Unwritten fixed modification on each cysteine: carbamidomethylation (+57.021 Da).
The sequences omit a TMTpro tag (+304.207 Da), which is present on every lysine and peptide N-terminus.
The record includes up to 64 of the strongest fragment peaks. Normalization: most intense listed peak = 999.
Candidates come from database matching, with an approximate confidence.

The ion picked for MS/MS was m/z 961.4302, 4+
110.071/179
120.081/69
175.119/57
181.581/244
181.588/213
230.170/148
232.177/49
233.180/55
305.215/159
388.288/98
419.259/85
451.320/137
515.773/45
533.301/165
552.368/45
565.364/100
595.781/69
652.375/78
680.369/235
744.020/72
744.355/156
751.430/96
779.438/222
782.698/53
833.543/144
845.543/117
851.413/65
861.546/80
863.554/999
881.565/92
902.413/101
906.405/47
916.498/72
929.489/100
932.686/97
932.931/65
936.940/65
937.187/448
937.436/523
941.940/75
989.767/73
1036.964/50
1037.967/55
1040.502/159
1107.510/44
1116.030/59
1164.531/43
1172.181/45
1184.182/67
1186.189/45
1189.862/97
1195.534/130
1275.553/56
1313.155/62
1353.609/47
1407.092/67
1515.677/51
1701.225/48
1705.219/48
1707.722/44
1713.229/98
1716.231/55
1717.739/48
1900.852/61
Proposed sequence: NNFVHNGES(+79.97)DDERNEAGRYVDCEGENK (prob. 0.95)
Modified residues: phosphorylation on S9
Molecular formula: C142[13C]14H239N44[15N]4O61PS
Theoretical neutral mass: 3841.6885 Da
Matched intensity: 31%
Cleavages seen: 12 of 26
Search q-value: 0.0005
Protein match: Leucine-rich repeat protein (PF3D7_0612200, C6KSW6)
Protein positions: 410-436
Organism: Plasmodium falciparum
Peak annotations:
451.320,y1
565.364,y2
751.430,y4
1040.502,y6
851.413,y12 2+
744.020,y16 3+
1407.092,y21 2+
419.259,b1
533.301,b2
680.369,b3
779.438,b4
916.498,b5
515.773,b6 2+
1515.677,b11-H3PO4
1164.531,b18-H3PO4 2+
652.375,a3
936.940,prec-H3PO4 4+
110.071,immonium H
120.081,immonium F
305.215,tag ion
744.355,y16 3+ isotope

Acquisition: The sample material stems from Plasmodium falciparum 3D7. Sample details: strain: 3D7; material: schizonts; treatment: compound 2 for 2 h then washout for 15 min; extract: phosphopeptides (SMOAC TiO2 and Fe-NTA), high pH reversed-phase fraction; tmt mix: PKG-GFP control, pkg T695A and pkg T695E lines (rapamycin treated), 3 biological x 2 technical replicates; fraction: 4. Peptides were generated by digestion with trypsin. Precursors were fragmented using HCD; instrument: Orbitrap Eclipse.